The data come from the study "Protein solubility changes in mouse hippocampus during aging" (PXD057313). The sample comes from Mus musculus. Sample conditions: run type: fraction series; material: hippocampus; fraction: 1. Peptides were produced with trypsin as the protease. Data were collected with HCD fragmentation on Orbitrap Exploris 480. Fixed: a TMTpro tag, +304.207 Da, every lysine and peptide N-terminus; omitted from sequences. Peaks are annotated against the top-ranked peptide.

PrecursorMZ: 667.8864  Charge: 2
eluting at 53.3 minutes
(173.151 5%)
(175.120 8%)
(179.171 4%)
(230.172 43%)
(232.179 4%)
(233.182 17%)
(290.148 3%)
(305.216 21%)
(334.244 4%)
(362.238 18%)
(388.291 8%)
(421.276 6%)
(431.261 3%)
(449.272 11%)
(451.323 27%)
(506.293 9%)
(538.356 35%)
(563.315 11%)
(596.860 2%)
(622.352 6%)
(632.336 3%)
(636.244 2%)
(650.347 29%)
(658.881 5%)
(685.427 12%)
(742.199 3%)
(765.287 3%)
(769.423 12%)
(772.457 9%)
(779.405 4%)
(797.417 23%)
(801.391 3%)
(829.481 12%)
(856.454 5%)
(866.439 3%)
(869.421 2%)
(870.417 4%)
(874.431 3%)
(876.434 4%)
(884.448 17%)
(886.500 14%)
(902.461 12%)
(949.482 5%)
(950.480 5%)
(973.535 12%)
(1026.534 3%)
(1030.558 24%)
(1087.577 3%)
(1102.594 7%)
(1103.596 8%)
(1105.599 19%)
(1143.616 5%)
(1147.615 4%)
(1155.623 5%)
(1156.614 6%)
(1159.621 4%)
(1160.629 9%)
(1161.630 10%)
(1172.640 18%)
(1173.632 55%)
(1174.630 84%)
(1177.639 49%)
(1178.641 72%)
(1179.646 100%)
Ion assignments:
451.323  y1 +K
538.356  y2 +S
685.427  y3 +F
772.457  y4 +S
829.481  y5 +G
886.500  y6 +G
973.535  y7 +S
362.238  b1 +G
449.272  b2 +S
506.293  b3 +G
563.315  b4 +G
650.347  b5 +S
797.417  b6 +F
884.448  b7 +S
431.261  b2-H2O
632.336  b5-H2O
779.405  b6-H2O
866.439  b7-H2O
334.244  a1
421.276  a2
622.352  a5
769.423  a6
856.454  a7
658.881  precursor-H2O²⁺
305.216  whole tag
Possible identities: {"GSGGSFSK": 0.99}
Formula: C46[13C]14H97N11[15N]4O18; Error: +7.1 ppm; Intensity explained: 33%; Backbone bonds with an ion: 7 of 7; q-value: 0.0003; From protein: Secretory carrier-associated membrane protein 5 (Scamp5, Q9JKD3); Taxon: Mus musculus; Order not shown by the fragments: none